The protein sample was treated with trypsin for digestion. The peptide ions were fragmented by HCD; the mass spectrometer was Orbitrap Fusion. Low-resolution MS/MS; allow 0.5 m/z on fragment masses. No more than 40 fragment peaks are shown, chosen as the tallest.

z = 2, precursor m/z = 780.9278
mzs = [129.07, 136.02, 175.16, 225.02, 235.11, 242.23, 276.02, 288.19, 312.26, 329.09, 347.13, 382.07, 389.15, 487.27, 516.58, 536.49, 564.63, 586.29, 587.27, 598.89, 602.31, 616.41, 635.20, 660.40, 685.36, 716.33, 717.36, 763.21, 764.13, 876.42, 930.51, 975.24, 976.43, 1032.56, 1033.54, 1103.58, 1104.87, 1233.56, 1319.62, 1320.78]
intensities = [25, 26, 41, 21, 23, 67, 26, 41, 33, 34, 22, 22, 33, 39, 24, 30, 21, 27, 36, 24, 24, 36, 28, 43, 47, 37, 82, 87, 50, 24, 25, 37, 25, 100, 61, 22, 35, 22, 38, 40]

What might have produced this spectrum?
LQSEAPHIVVGTPGR
Conf.: 0.99

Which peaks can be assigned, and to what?
175.16 = y1, 225.02 = b2-17, 242.23 = b2, 312.26 = b3-17 or y3-17, 329.09 = y3 or b3, 382.07 = b7^2+, 487.27 = y5, 516.58 = y10^2+, 586.29 = y6, 660.40 = y13^2+, 685.36 = y7, 763.21 = b7, 764.13 = b7 iso1, 876.42 = b8, 975.24 = b9, 976.43 = b9 iso1, 1032.56 = y10, 1033.54 = y10 iso1, 1103.58 = y11, 1319.62 = y13

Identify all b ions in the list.
b2, b7, b8 and b9.

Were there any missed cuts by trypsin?
Missed sites: 0.

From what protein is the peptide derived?
RNA helicase (eif4a1.L, Q6NU02), residues 147 to 161; it is shared, with other genes numbering 1.